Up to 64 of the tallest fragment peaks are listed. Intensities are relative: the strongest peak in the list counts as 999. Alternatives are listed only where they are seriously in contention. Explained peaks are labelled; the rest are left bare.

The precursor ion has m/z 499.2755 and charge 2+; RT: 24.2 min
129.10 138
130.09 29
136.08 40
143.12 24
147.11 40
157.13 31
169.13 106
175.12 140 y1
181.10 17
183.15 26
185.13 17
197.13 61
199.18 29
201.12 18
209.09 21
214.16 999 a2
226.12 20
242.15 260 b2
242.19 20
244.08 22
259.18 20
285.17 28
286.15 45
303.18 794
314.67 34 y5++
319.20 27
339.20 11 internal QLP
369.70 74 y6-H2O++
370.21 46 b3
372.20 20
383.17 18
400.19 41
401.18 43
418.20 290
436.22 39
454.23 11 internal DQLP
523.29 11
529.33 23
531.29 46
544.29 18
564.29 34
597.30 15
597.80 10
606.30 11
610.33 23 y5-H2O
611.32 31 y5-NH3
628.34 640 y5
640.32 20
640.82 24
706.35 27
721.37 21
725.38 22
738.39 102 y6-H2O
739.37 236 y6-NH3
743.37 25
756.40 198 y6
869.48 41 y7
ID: (cam)-AIQDQLPR 85%
Modifications: carbamidomethylation on the N-terminus
Molecular formula: C42H72N14O14
Calculated mass: 996.5352 Da
Precursor error: +1.2 ppm
Bond coverage: 4 of 7
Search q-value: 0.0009
Protein: Fanconi anemia group E protein (FANCE, Q9HB96)
Position in protein: 283-290
Observed mass: 996.536 Da

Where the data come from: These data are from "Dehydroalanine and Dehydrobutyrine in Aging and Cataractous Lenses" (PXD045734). Sample from Homo sapiens. Experimental condition: material: lens fiber cells; extract: urea-insoluble fraction. The sample was digested using trypsin. MS instrument: Q Exactive | fragmentation: HCD.